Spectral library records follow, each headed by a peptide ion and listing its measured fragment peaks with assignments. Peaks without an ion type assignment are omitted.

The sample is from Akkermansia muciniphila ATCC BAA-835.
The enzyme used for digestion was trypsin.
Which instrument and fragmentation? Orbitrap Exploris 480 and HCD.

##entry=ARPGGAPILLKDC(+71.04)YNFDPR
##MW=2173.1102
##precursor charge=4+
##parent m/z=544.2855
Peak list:
120.081=8 (F immonium)
136.076=8 (Y immonium)
175.119=8 (y1)
183.149=12 (PI-CO internal)
199.180=4 (IL-CO internal)
211.119=3 (b2-NH3)
211.144=6 (PI internal)
227.175=3 (IL internal)
228.147=2 (b2)
242.187=2 (LK internal)
254.162=2 (y2-H2O)
255.145=4 (y2-NH3)
255.643=3 (b6++)
272.172=100 (y2)
290.081=1 (DC(+71.04) internal)
304.169=29 (b7++)
324.228=3 (PIL internal)
360.710=2 (b8++)
387.199=1 (y3)
417.251=2 (b9++)
439.241=8 (b5)
470.298=2 (LLKD internal)
482.283=22 (a6)
510.278=63 (b6)
534.267=4 (y4)
581.236=1 (KDC(+71.04)Y internal)
595.352=2 (b12++)
607.329=1 (b7)
614.770=3 (y9++)
648.312=5 (y5)
671.313=3 (y10++)
682.378=3 (b13++)
692.423=6 (a8)
720.416=18 (b8)
727.861=6 (y11++)
784.395=4 (y12++)
811.372=2 (y6)
833.502=5 (b9)
946.584=4 (b10)
985.429=2 (y7)
1100.448=7 (y8)
1228.538=2 (y9)
END
Match probability: 90%

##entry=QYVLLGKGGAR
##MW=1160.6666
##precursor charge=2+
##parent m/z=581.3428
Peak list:
101.071=5 (a1)
112.088=2 (R-NH3 immonium)
115.051=1 (GG internal)
136.076=14 (Y immonium)
158.094=1 (y1-NH3)
175.119=13 (y1)
185.165=2 (VL-CO internal)
186.124=3 (GK internal)
213.160=3 (VL internal)
235.145=2 (YV-CO internal)
246.157=6 (y2)
263.138=2 (YV internal)
264.134=33 (a2)
273.164=1 (y6++)
274.119=16 (b2-H2O)
292.129=27 (b2)
303.177=2 (y3)
329.704=8 (y7++)
360.199=19 (y4)
373.187=13 (b3-H2O)
374.171=26 (b3-NH3)
376.224=2 (YVL internal)
386.246=13 (y8++)
391.197=28 (b3)
435.780=12 (y9++)
476.288=1 (a4)
486.272=8 (b4-H2O)
487.256=14 (b4-NH3)
488.297=10 (y5)
504.281=6 (b4)
517.312=7 (y10++)
528.288=3 (y6-NH3)
545.315=100 (y6)
572.336=81 (parent-H2O++)
572.833=90 (parent-NH3++)
599.357=3 (b5-H2O)
641.373=2 (y7-NH3)
658.400=71 (y7)
754.460=3 (y8-NH3)
771.484=74 (y8)
853.532=2 (y9-NH3)
870.554=63 (y9)
1033.618=7 (y10)
END
Match probability: 99%

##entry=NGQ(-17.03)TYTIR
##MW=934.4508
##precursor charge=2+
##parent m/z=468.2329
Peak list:
112.087=5 (R-NH3 immonium)
136.076=100 (Y immonium)
155.045=6 (b2-NH3)
158.093=6 (y1-NH3)
172.072=73 (b2)
175.119=54 (y1)
255.110=12 (a3)
271.179=6 (y2-NH3)
283.104=49 (b3)
288.204=15 (y2)
367.126=8 (b4-NH3)
372.224=5 (y3-NH3)
384.151=8 (b4)
389.251=88 (y3)
459.226=15 (parent-H2O++)
534.304=10 (y4-H2O)
552.315=93 (y4)
635.354=15 (y5-H2O)
653.361=96 (y5)
746.379=5 (y6-H2O)
END
Match probability: 90%

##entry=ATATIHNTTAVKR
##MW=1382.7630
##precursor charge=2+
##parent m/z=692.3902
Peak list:
110.071=8 (H immonium)
145.097=4 (a2)
155.081=5 (b2-H2O)
173.092=7 (b2)
175.119=20 (y1)
226.119=10 (b3-H2O)
244.130=2 (b3)
251.150=2 (IH internal)
252.110=2 (HN internal)
256.129=2 (TAT-H2O internal)
274.140=2 (TAT internal)
286.184=1 (y2-NH3)
303.213=5 (y2)
317.182=2 (a4)
327.166=22 (b4-H2O)
345.177=22 (b4)
352.197=1 (TIH internal)
395.230=2 (y7++)
402.282=3 (y3)
423.236=2 (ATIH internal)
430.266=4 (a5)
440.250=15 (b5-H2O)
454.757=3 (y8-H2O++)
455.249=4 (y8-NH3++)
458.261=4 (b5)
463.762=46 (y8++)
473.321=3 (y4)
511.794=1 (y9-NH3++)
520.304=14 (y9++)
561.824=2 (y10-H2O++)
562.321=2 (y10-H2O++ isotope)
567.324=7 (a6)
570.828=21 (y10++)
574.369=7 (y5)
577.307=4 (b6-H2O)
595.320=12 (b6)
597.339=4 (y11-H2O++)
597.834=3 (y11-NH3++)
606.346=25 (y11++)
647.864=2 (y12-H2O++)
648.365=2 (y12-H2O++ isotope)
656.871=10 (y12++)
675.419=18 (y6)
683.383=43 (parent-H2O++)
709.362=5 (b7)
771.447=1 (y7-H2O)
772.432=4 (y7-NH3)
789.458=54 (y7)
810.410=3 (b8)
908.510=2 (y8-H2O)
909.490=6 (y8-NH3)
911.459=2 (b9)
926.517=100 (y8)
982.496=3 (b10)
1022.575=1 (y9-NH3)
1039.601=19 (y9)
1081.563=6 (b11)
1140.645=9 (y10)
1209.663=4 (b12)
1211.684=6 (y11)
END
Match probability: 99%

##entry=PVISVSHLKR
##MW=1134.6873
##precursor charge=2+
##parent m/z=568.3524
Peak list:
110.071=29 (H immonium)
112.087=4 (R-NH3 immonium)
169.133=71 (a2)
175.119=27 (y1)
197.128=65 (b2)
303.216=6 (y2)
310.211=12 (b3)
379.233=8 (b4-H2O)
397.243=5 (b4)
413.749=9 (y7++)
416.298=4 (y3)
470.291=40 (y8++)
519.826=13 (y9++)
553.355=6 (y4)
640.390=34 (y5)
739.456=20 (y6)
809.461=5 (y7-NH3)
826.490=79 (y7)
922.550=4 (y8-NH3)
939.575=100 (y8)
1038.647=15 (y9)
END
Match probability: 99%